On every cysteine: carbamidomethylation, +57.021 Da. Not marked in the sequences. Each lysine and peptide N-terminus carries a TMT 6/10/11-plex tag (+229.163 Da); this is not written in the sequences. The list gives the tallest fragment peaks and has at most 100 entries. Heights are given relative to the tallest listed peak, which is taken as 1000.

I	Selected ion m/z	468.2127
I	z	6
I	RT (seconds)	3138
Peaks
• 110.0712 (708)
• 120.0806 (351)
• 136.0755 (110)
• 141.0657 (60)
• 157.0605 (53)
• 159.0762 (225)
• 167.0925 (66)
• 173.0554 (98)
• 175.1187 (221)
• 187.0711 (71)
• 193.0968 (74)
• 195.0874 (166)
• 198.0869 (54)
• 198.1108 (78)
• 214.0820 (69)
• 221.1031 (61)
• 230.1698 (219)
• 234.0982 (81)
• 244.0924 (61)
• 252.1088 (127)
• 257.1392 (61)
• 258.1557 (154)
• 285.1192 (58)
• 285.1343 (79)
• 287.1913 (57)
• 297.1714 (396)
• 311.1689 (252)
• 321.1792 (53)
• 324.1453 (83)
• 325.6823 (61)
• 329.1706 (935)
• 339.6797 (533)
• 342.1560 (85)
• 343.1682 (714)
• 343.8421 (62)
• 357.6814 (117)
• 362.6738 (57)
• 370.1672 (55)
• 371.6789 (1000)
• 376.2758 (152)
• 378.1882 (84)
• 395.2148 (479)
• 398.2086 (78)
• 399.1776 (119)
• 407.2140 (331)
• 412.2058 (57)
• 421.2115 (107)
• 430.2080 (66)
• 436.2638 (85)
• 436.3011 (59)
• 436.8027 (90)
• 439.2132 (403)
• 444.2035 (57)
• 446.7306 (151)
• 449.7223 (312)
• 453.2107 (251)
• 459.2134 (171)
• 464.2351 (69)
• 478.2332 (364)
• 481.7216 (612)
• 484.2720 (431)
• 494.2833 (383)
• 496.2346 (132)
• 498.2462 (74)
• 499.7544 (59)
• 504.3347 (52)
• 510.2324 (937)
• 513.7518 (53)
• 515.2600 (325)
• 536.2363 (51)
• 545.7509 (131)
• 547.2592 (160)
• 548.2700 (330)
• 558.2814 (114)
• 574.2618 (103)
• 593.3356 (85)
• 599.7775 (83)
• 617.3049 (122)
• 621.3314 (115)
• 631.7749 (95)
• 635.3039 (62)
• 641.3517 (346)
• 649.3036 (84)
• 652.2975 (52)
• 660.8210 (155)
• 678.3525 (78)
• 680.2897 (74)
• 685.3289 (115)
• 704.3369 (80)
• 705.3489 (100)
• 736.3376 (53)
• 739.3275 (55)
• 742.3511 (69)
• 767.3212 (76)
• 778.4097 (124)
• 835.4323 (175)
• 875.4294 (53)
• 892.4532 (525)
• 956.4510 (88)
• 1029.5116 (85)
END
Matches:
1. GM(ox)GGHGYGGAGDASSGFHGGHFVHM(ox)R (confidence 0.99)
Chemical formula: C116[13C]4H171N38[15N]O36S2 | Calculated monoisotopic mass: 2803.2295 Da | Matched intensity: 59% | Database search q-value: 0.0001 | Neutral mass: 2803.233 Da | Order taken from the database: M2-G4, G16-F17, G19-H21, H24-M25
Marked peaks: {"110.0712": "imm H", "120.0806": "imm F", "136.0755": "imm Y", "175.1187": "y1+", "230.1698": "intact tag", "244.0924": "internal-AGD", "252.1088": "internal-GGH", "258.1557": "y2-CH4SO+", "287.1913": "b1+", "342.1560": "internal-GFH", "343.1682": "b5++", "362.6738": "b6-H2O++", "371.6789": "b6++", "395.2148": "y3-CH4SO+", "399.1776": "internal-GFHG", "444.2035": "b7-H2O++", "453.2107": "b7++", "459.2134": "y3+", "481.7216": "b8++", "484.2720": "b4-CH4SO+", "494.2833": "y4-CH4SO+", "510.2324": "b9++", "515.2600": "y9-CH4SO++", "545.7509": "b10++", "547.2592": "y9++", "548.2700": "b4+", "558.2814": "y4+", "574.2618": "b11++", "617.3049": "y11-CH4SO++", "621.3314": "b5-CH4SO+", "631.7749": "b12++", "641.3517": "y5-CH4SO+", "649.3036": "y11++", "678.3525": "b6-CH4SO+", "685.3289": "b5+", "704.3369": "y13-CH4SO++", "705.3489": "y5+", "736.3376": "y13++", "742.3511": "b6+", "778.4097": "y6-CH4SO+", "835.4323": "y7-CH4SO+", "892.4532": "y8-CH4SO+", "956.4510": "y8+", "1029.5116": "y9-CH4SO+"}

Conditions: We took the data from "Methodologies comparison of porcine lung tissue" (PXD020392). Material from Sus scrofa domesticus was analysed. Experimental condition: material: lung tissue; tmt mix: control and hydrogen sulfide inhalation lung samples; fraction: fraction 4. Digestion of the proteins employed trypsin. Spectra were recorded on Orbitrap Fusion Lumos using HCD fragmentation.